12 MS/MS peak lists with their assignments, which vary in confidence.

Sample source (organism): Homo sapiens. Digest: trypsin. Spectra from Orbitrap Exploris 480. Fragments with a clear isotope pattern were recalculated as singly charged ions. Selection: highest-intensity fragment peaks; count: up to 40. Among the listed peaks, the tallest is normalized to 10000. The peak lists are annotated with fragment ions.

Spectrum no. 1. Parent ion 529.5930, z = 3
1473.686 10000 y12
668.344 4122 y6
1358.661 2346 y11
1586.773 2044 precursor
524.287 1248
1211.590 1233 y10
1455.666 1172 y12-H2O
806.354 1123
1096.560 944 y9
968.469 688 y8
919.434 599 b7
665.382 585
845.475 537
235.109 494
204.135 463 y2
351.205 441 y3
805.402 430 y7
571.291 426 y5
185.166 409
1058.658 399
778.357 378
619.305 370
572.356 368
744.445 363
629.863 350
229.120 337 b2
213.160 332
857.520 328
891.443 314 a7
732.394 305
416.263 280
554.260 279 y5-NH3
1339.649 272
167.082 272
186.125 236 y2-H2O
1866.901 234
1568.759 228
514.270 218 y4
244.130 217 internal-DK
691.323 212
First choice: IN(deam)FDKYHPGYFGK (95%)
Mods: deamidation on N2; Matched intensity: 74%; Protein's organism: Homo sapiens; Precursor neutral mass: 1585.757 Da; Residues the ladder does not order: G12-K13

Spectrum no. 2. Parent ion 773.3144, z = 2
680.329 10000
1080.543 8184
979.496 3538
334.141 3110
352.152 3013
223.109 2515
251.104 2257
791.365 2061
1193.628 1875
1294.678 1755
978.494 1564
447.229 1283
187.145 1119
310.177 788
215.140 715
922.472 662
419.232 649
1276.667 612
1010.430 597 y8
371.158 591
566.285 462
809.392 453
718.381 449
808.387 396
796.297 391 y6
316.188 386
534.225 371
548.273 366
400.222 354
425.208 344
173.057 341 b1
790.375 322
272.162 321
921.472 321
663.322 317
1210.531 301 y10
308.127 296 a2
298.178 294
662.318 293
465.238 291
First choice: (carb)-EYEATLEEC(cam)C(cam)AK (30%)
Precursor neutral mass: 1544.614 Da

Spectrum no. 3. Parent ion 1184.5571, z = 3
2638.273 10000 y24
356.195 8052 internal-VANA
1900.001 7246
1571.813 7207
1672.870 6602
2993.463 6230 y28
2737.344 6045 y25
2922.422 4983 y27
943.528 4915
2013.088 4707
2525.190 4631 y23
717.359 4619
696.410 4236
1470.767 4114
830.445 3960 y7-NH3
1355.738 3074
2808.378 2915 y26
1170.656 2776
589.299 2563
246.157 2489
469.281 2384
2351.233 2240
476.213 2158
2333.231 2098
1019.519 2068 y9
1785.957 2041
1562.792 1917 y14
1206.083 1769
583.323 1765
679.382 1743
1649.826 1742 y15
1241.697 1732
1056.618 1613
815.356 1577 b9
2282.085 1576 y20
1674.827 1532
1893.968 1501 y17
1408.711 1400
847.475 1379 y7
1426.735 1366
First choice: AEGSDVANAVLDGADC(cam)IMLSGETAK(cam)GDYPLEAVR (30%); else AEGSDVANAVLDGADC(cam)IMLSGE(cam)TAKGDYPLEAVR (5%)
Too few site-determining ions to place the modification firmly.
Precursor neutral mass: 3550.649 Da

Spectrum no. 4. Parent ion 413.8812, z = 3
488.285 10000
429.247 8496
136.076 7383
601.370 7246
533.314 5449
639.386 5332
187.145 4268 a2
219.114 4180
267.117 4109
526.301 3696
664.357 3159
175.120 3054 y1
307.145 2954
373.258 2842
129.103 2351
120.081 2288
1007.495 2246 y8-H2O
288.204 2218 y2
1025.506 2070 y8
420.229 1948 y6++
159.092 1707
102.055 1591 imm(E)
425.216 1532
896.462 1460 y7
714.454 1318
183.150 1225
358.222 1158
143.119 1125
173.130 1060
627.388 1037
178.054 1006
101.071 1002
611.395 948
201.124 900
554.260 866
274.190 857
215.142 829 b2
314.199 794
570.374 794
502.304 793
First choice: TLEGELH(cam)DLR (45%); else TLEGE(cam)LHDLR (15%); else TLEGELHD(cam)LR (15%)
Too few site-determining ions to place the modification firmly.
Precursor neutral mass: 1238.622 Da

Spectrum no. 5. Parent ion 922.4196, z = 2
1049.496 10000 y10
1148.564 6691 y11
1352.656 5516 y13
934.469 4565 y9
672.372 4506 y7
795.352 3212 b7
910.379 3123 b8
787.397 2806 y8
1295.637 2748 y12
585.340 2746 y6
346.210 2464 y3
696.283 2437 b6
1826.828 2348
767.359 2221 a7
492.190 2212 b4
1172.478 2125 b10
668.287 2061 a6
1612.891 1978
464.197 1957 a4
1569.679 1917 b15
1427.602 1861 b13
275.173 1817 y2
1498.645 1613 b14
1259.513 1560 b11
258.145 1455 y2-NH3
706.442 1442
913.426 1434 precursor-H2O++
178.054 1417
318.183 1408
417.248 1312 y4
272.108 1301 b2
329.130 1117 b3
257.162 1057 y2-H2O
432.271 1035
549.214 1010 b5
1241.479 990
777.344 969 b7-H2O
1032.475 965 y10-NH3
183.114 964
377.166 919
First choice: C(pyrocam)KGYGFVDFDSPAAAQK (75%)
Precursor neutral mass: 1842.825 Da

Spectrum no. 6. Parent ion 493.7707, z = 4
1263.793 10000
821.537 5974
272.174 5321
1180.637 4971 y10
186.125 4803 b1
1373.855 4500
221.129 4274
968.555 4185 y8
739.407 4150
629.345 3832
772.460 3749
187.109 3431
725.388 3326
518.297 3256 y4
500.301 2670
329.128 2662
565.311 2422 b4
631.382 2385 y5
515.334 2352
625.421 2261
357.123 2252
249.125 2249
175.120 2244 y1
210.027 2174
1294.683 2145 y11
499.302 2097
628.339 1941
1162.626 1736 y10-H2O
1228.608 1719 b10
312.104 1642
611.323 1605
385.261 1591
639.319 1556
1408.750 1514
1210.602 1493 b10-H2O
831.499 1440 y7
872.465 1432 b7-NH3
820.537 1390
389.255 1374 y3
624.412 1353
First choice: (cam)-KHLEINPDHSIIETLR (35%); else K(cam)HLEINPDHSIIETLR (35%)
Too few site-determining ions to place the modification firmly.
Precursor neutral mass: 1971.054 Da

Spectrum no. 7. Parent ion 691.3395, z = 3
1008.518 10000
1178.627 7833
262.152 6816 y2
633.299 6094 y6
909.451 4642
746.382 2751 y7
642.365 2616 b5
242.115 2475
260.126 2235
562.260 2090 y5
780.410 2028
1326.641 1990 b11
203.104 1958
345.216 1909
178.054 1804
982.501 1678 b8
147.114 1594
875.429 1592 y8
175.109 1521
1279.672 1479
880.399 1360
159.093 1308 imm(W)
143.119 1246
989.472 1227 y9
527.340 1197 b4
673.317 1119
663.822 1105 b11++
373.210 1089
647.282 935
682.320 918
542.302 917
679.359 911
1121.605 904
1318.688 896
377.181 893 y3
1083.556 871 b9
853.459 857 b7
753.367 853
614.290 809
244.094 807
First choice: KVWLDPNETNEIANAN(deam)SR (98%)
Mods: deamidation on N16; Matched intensity: 39%; Protein's organism: Homo sapiens; Precursor neutral mass: 2070.997 Da; Residues the ladder does not order: K1-L4, P6-N7, N14-A15, S17-R18

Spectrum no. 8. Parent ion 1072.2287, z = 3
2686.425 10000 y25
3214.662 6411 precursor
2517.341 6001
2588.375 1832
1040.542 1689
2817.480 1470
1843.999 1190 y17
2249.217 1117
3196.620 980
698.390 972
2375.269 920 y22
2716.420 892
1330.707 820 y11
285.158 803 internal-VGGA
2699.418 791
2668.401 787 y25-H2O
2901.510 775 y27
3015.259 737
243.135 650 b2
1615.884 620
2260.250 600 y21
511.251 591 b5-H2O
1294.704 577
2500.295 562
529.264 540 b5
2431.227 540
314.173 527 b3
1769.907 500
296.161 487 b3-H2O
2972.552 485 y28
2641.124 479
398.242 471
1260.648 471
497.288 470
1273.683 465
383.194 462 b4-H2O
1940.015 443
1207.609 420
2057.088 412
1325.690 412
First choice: ELASQPDVDGFLVGGASLKPEFVDIINAK(cam)Q (15%); else ELASQPDVDGFLVGGASLK(cam)PEFVDIINAKQ (15%)
Too few site-determining ions to place the modification firmly.
Precursor neutral mass: 3213.664 Da

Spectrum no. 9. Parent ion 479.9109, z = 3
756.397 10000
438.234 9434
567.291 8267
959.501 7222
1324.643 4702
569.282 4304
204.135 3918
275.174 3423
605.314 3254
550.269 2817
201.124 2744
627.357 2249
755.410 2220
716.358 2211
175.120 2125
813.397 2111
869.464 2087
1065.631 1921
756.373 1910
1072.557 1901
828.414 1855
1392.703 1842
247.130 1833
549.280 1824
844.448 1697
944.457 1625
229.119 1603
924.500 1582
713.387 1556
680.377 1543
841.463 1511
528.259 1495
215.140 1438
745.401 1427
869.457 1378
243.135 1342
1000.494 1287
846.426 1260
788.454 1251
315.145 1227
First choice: no confident match
Precursor neutral mass: 1436.711 Da

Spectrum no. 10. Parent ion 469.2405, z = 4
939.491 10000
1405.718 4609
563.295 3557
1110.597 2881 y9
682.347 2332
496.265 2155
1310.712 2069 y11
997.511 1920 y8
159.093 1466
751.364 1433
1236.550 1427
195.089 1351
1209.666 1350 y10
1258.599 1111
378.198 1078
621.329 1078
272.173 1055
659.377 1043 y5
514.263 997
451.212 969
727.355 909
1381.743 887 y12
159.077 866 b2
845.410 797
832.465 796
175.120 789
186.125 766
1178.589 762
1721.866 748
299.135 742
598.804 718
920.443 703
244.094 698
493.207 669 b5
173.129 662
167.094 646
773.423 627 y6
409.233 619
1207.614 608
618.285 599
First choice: ASGNYATVISHNPETK(cam)K (50%); else ASGNYATVISHNPE(cam)TKK (10%); else ASGNYATVISHNPETKK(cam) (10%)
Too few site-determining ions to place the modification firmly.
Precursor neutral mass: 1872.933 Da

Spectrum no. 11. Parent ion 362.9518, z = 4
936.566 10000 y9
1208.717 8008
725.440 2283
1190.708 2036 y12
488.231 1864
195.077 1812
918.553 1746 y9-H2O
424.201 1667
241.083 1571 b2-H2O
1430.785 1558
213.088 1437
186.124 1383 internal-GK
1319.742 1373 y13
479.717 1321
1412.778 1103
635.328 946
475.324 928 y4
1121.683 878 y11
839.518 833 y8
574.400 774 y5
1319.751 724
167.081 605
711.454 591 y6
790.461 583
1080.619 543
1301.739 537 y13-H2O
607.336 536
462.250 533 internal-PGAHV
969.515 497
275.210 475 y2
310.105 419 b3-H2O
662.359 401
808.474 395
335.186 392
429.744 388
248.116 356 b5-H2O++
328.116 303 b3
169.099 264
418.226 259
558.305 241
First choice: EES(-h2o)GKPGAHVTVKK (40%); else EE(-h2o)SGKPGAHVTVKK (25%); else E(-h2o)ESGKPGAHVTVKK (25%)
Too few site-determining ions to place the modification firmly.
Protein's organism: Homo sapiens; Precursor neutral mass: 1447.778 Da

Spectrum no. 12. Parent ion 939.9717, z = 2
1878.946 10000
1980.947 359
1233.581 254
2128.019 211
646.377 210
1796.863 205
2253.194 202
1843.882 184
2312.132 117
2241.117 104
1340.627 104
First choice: no reliable match
Precursor neutral mass: 1877.929 Da